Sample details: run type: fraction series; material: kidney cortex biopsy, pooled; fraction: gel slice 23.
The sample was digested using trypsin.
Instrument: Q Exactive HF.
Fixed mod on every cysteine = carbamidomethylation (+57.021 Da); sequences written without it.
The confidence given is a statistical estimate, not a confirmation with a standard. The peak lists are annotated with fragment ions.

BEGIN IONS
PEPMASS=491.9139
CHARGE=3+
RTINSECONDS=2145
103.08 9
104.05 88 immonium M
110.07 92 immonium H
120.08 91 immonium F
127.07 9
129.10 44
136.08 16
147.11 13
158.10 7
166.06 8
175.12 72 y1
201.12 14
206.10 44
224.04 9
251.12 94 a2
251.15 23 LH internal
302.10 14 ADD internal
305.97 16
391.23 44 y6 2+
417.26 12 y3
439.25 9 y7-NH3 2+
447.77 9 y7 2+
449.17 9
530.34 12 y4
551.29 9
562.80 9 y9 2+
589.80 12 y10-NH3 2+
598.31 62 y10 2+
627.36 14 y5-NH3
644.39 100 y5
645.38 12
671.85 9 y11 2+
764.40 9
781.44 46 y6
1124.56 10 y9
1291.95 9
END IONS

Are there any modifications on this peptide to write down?
No.

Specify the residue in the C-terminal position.
Arginine, written R.

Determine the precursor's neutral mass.
1472.720 Da, from (m/z − 1.00728) × 3.

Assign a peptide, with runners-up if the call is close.
  MFADDLHNLNKR 0.99

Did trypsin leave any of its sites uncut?
1 missed, following K11.

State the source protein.
Large ribosomal subunit protein mL51 (MRPL51, Q4U2R6), residues 102 to 113.